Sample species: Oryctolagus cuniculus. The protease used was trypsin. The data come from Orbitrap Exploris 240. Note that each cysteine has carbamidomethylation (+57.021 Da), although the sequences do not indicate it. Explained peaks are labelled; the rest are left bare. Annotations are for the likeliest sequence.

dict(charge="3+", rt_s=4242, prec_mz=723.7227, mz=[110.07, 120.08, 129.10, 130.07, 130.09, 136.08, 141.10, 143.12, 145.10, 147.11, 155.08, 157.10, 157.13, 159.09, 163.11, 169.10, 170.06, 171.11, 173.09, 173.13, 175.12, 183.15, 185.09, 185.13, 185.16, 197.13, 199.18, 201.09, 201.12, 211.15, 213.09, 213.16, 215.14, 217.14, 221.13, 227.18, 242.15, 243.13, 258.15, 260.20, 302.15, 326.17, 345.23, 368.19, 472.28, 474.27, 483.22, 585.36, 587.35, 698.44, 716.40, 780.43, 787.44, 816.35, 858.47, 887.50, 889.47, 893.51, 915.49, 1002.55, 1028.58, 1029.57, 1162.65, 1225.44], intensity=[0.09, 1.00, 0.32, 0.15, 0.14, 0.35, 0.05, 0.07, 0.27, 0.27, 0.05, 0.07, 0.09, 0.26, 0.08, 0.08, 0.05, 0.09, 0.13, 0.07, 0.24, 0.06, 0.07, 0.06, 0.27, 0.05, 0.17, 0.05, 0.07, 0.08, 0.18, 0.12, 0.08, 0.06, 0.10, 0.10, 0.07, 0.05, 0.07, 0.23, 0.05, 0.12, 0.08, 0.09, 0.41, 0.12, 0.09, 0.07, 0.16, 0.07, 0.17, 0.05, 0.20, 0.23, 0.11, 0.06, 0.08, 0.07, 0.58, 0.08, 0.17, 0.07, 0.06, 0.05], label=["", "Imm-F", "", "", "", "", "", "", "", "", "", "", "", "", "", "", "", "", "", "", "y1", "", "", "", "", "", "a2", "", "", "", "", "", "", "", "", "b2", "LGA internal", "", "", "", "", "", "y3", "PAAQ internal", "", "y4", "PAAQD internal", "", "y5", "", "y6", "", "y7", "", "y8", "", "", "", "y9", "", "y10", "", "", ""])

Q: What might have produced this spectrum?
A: LLPAAQDGFEVLGAAELEAVR
Assignment confidence: confident, 99%

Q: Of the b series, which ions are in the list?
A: b2.

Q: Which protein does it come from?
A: IRG-type G domain-containing protein (G1TUP2), residues 79 to 99.

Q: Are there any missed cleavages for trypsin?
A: None present.